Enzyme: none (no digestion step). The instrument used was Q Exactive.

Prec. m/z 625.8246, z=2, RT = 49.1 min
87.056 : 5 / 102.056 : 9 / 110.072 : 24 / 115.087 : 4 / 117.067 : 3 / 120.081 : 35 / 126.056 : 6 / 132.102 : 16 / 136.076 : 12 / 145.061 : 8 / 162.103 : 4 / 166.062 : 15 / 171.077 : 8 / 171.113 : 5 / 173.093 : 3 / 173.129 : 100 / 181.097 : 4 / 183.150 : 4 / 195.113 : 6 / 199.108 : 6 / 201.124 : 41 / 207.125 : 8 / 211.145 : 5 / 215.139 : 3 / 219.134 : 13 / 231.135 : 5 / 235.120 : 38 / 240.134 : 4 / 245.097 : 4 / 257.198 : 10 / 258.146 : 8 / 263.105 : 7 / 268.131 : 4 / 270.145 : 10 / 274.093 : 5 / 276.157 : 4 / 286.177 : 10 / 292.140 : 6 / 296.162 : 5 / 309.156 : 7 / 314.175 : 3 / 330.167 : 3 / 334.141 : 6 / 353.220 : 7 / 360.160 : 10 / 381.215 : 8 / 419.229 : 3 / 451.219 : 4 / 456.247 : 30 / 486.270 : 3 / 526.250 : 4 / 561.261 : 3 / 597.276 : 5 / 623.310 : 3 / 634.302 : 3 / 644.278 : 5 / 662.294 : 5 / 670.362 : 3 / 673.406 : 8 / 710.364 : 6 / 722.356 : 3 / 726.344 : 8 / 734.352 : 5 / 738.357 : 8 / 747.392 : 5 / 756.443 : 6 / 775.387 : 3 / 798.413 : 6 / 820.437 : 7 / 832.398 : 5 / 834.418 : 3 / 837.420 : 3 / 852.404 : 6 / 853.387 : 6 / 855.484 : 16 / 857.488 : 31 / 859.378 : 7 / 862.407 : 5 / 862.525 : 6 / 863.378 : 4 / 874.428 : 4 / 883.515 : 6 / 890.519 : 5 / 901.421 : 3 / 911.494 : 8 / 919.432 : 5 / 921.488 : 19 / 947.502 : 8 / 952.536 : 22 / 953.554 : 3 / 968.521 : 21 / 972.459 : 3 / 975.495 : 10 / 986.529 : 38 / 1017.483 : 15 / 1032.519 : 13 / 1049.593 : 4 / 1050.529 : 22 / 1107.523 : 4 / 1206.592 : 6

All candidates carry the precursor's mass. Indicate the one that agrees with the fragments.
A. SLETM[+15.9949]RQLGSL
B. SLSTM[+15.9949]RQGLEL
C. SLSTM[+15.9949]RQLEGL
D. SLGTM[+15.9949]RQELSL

A, which is SLETM[+15.9949]RQLGSL. Series b and y, matched ions: 13 for A, 3 for B, 3 for C and 7 for D.

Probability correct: 0.99
Explained peaks: 102.056 = E immonium; 132.102 = y1+; 173.129 = a2+; 201.124 = b2+; 219.134 = y2+; 258.146 = y3-H2O+; 276.157 = y3+; 330.167 = b3+; 673.406 = y6+; 734.352 = b6+; 756.443 = y7-CH4SO+; 798.413 = b7-CH4SO+; 820.437 = y7+; 834.418 = a7+; 857.488 = y8-CH4SO+; 862.407 = b7+; 911.494 = b8-CH4SO+; 921.488 = y8+; 947.502 = a8+; 968.521 = b9-CH4SO+; 975.495 = b8+; 986.529 = y9-CH4SO+; 1032.519 = b9+; 1050.529 = y9+